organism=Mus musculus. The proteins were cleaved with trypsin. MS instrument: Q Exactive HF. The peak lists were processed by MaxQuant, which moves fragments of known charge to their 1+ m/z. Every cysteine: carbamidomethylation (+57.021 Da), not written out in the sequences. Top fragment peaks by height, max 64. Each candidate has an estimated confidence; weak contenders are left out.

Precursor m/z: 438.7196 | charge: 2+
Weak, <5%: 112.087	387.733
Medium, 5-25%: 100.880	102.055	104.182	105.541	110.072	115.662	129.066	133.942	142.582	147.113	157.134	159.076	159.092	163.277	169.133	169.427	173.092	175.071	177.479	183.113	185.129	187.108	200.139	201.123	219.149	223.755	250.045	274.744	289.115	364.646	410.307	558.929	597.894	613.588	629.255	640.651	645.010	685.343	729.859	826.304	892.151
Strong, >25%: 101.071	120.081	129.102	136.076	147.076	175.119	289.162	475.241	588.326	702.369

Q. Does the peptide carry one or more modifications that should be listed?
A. No, none to report.

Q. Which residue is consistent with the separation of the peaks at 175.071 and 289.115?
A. A gap of 114.044 fits asparagine (N), residue mass 114.043.

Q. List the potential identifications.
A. SSNIWNR
Est. probability: 0.95
Close rivals: none

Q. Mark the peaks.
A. 112.087: imm(R-NH3); 147.076: a2+; 159.092: imm(W); 175.071: b2+; 175.119: y1+; 289.115: b3+; 289.162: y2+; 475.241: y3+; 588.326: y4+; 685.343: y5-NH3+; 702.369: y5+

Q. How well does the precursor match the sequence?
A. Calculated m/z: 438.7198; error: -0.4 ppm.

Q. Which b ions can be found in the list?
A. b2 and b3.